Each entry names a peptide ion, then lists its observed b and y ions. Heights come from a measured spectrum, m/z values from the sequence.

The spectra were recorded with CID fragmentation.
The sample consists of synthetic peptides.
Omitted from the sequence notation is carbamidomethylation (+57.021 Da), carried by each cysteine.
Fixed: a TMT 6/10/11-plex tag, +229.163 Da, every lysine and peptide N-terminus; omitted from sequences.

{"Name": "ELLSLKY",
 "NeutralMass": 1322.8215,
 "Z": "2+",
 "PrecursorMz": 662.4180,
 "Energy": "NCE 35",
 "mz": [359.2128, 472.2969, 539.3391, 571.8811, 585.3809, 652.4232, 672.4130, 739.4551, 785.4970, 852.5392, 965.6233],
 "intensity": [41, 44, 31, 100, 51, 16, 17, 62, 14, 43, 46],
 "ion": ["b1", "b2", "y2", "b6^2", "b3", "y3", "b4", "y4", "b5", "y5", "y6"]}

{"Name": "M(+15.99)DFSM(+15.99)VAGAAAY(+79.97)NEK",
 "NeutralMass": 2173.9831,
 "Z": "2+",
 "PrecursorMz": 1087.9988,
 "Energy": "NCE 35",
 "mz": [376.2757, 377.2056, 492.2325, 505.3183, 566.7655, 602.2841, 619.3613, 639.3010, 725.3359, 726.3330, 842.3862, 862.3909, 873.3684, 899.8997, 933.4280, 972.4368, 1004.4651, 1043.4739, 1075.5022, 1100.4954, 1132.5237, 1171.5325, 1203.5608, 1242.5696, 1302.6293, 1313.6067, 1449.6647, 1536.6967, 1556.6364, 1670.6793, 1683.7651, 1798.7920, 1799.7219],
 "intensity": [42, 12, 39, 22, 2, 3, 21, 22, 2, 13, 6, 36, 18, 1, 48, 54, 85, 87, 16, 12, 100, 34, 99, 24, 25, 15, 14, 22, 12, 5, 49, 4, 28],
 "ion": ["y1", "b1", "b2", "y2", "y8^2", "y9^2", "y3", "b3", "y11^2", "b4", "y13^2", "y4", "b5", "y14^2", "y5", "b6", "y6", "b7", "y7", "b8", "y8", "b9", "y9", "b10", "y10", "b11", "y11", "y12", "b12", "b13", "y13", "y14", "b14"]}

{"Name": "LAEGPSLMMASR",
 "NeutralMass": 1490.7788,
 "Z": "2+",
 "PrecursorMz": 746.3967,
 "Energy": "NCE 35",
 "mz": [262.1510, 333.1881, 343.2543, 414.2914, 446.7226, 464.2286, 543.3340, 595.2690, 600.3555, 697.4082, 708.3531, 784.4402, 795.3851, 892.4379, 897.5243, 949.4594, 1028.5648, 1078.5020, 1149.5391, 1159.6052, 1230.6423, 1317.6744],
 "intensity": [1, 2, 45, 35, 5, 7, 97, 7, 29, 5, 6, 10, 2, 26, 21, 100, 27, 35, 70, 17, 13, 12],
 "ion": ["y2", "y3", "b1", "b2", "y8^2", "y4", "b3", "y5", "b4", "b5", "y6", "b6", "y7", "y8", "b7", "y9", "b8", "y10", "y11", "b9", "b10", "b11"]}

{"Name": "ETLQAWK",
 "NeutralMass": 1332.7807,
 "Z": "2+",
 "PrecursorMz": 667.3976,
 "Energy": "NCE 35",
 "mz": [359.2128, 376.2757, 381.2290, 460.2605, 488.2949, 562.3550, 573.3445, 633.3922, 701.4031, 761.4507, 772.4402, 874.5348, 958.5195, 975.5825],
 "intensity": [58, 95, 1, 40, 2, 100, 58, 89, 88, 67, 85, 50, 54, 85],
 "ion": ["b1", "y1", "y4^2", "b2", "y6^2", "y2", "b3", "y3", "b4", "y4", "b5", "y5", "b6", "y6"]}

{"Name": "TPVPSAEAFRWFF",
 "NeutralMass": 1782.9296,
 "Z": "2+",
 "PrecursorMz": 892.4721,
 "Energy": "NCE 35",
 "mz": [313.1547, 331.2179, 428.2707, 499.2340, 501.7452, 527.3391, 537.2638, 580.7798, 624.3918, 629.3062, 643.3588, 655.3351, 678.8404, 711.4238, 727.3668, 736.3984, 782.4610, 802.4035, 809.9326, 873.4406, 911.5035, 982.5406, 1002.4832, 1073.5204, 1129.6091, 1160.5524, 1257.6051, 1285.7102, 1356.6736, 1453.7263],
 "intensity": [4, 36, 1, 16, 1, 41, 1, 1, 1, 20, 32, 3, 2, 6, 14, 12, 5, 5, 32, 25, 19, 7, 4, 6, 4, 5, 61, 1, 4, 100],
 "ion": ["y2", "b1", "b2", "y3", "y7^2", "b3", "y8^2", "y9^2", "b4", "y10^2", "b10^2", "y4", "y11^2", "b5", "y12^2", "b11^2", "b6", "y5", "b12^2", "y6", "b7", "b8", "y7", "y8", "b9", "y9", "y10", "b10", "y11", "y12"]}

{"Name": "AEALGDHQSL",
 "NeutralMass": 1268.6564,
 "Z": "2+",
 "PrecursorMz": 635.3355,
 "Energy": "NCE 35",
 "mz": [347.1925, 430.2499, 462.2429, 484.2514, 485.2354, 501.2870, 526.2722, 569.7881, 599.2784, 614.3711, 656.2998, 671.3926, 769.3839, 786.4195, 840.4210, 923.4784],
 "intensity": [2, 3, 15, 6, 2, 3, 100, 59, 3, 7, 2, 2, 1, 22, 2, 18],
 "ion": ["y3", "b2", "b7^2", "y4", "y9^2", "b3", "b8^2", "b9^2", "y5", "b4", "y6", "b5", "y7", "b6", "y8", "b7"]}

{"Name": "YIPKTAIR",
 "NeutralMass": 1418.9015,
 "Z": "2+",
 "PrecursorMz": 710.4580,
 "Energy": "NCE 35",
 "mz": [288.2030, 359.2401, 393.2336, 457.8029, 460.2878, 480.8178, 506.3176, 514.3449, 531.3416, 566.8602, 603.3704, 623.4022, 817.5457, 914.5984, 960.6282, 1027.6825, 1061.6759, 1132.7130, 1245.7971],
 "intensity": [2, 3, 62, 13, 4, 2, 55, 15, 3, 16, 5, 31, 3, 100, 2, 38, 3, 6, 25],
 "ion": ["y2", "y3", "b1", "y6^2", "y4", "b4^2", "b2", "y7^2", "b5^2", "b6^2", "b3", "b7^2", "y5", "y6", "b4", "y7", "b5", "b6", "b7"]}

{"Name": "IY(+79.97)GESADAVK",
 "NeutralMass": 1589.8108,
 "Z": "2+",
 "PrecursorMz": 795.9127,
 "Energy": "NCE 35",
 "mz": [343.2543, 376.2757, 475.3441, 546.3813, 586.2839, 643.3054, 661.4082, 732.4453, 772.3480, 819.4774, 859.3800, 930.4171, 948.5200, 1005.5414, 1045.4441, 1116.4812, 1215.5496, 1248.5710],
 "intensity": [7, 32, 9, 96, 5, 4, 12, 8, 18, 14, 3, 5, 5, 8, 100, 11, 21, 10],
 "ion": ["b1", "y1", "y2", "y3", "b2", "b3", "y4", "y5", "b4", "y6", "b5", "b6", "y7", "y8", "b7", "b8", "b9", "y9"]}

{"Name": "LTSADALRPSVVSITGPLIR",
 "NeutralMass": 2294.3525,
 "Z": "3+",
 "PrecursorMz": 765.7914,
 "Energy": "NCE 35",
 "mz": [343.2543, 444.3019, 498.3398, 529.3138, 531.3340, 555.3613, 602.3711, 656.4090, 670.8904, 697.9276, 717.3980, 720.4246, 754.4696, 788.4351, 789.9882, 820.4827, 847.5016, 856.5251, 871.0065, 883.0201, 899.5172, 901.5192, 926.5362, 948.0436, 955.5935, 977.0600, 1004.5856, 1054.6619, 1061.1277, 1238.7467],
 "intensity": [4, 2, 2, 18, 2, 3, 2, 5, 2, 1, 49, 4, 3, 6, 100, 2, 7, 6, 4, 4, 11, 4, 5, 3, 5, 22, 16, 1, 8, 17],
 "ion": ["b1", "b2", "y4", "b8^2", "b3", "y5", "b4", "y6", "b11^2", "y13^2", "b5", "b12^2", "y14^2", "b6", "y15^2", "b14^2", "y16^2", "y8", "b15^2", "y17^2", "b16^2", "b7", "y18^2", "b17^2", "y9", "y19^2", "b18^2", "y10", "b19^2", "y12"]}

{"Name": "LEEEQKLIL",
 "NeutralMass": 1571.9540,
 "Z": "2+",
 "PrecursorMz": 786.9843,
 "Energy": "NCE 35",
 "mz": [343.2543, 472.2969, 601.3395, 608.3529, 664.8950, 715.5280, 721.4370, 730.3821, 843.5865, 858.4406, 972.6291, 1101.6716, 1230.7142],
 "intensity": [89, 9, 9, 33, 100, 4, 86, 21, 5, 4, 5, 9, 9],
 "ion": ["b1", "b2", "b3", "b6^2", "b7^2", "y4", "b8^2", "b4", "y5", "b5", "y6", "y7", "y8"]}

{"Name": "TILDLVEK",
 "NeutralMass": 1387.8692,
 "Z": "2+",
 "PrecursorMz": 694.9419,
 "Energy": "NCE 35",
 "mz": [331.2179, 376.2757, 416.7525, 444.3019, 505.3183, 529.8365, 557.3860, 604.3867, 672.4130, 717.4708, 785.4970, 832.4977, 884.5654, 945.5818, 1013.6080, 1058.6659],
 "intensity": [14, 26, 6, 18, 22, 3, 17, 20, 100, 66, 19, 26, 20, 28, 20, 17],
 "ion": ["b1", "y1", "y5^2", "b2", "y2", "y7^2", "b3", "y3", "b4", "y4", "b5", "y5", "b6", "y6", "b7", "y7"]}